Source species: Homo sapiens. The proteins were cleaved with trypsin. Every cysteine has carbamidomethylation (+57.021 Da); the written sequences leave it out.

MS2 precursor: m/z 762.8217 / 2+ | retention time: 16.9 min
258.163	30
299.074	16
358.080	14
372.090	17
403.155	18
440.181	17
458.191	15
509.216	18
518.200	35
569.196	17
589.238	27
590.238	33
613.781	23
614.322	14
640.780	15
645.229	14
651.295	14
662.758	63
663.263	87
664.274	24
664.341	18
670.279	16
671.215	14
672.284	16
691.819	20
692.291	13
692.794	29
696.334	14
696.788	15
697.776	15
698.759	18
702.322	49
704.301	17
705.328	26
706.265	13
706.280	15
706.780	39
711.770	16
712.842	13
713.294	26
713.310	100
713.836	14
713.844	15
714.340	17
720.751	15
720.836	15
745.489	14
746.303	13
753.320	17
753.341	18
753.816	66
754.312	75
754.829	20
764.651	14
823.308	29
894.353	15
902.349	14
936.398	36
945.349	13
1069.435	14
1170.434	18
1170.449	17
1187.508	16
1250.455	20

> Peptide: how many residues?
Peptide length = 11 residues.

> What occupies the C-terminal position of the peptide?
Lysine [K].

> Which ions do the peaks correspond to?
y9^2 13C at 663.26, parent-H2O^2 13C at 754.31, parent-H2O^2 at 753.82, y9^2 at 662.76, y5 at 702.32, b7 at 936.40, y3 at 518.20, b6 at 823.31, y4 at 589.24, b9 at 1250.46, y8-NH3 at 1170.43, b6-H2O^2 at 403.16, y10^2 at 706.28, y6 at 945.35

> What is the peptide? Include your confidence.
ISHQNY[Phospho]IAY[Phospho]QK (secure)

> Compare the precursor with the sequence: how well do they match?
Against the calculated m/z of 762.8178, the error is +5.1 ppm.

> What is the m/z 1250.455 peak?
The annotation at m/z 1250.455 is b9, which stands for the first 9 residues (ISHQNYIAY), charge 1+.

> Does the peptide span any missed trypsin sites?
None were missed.

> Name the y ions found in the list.
y3, y4, y5, y6, y9 and y10.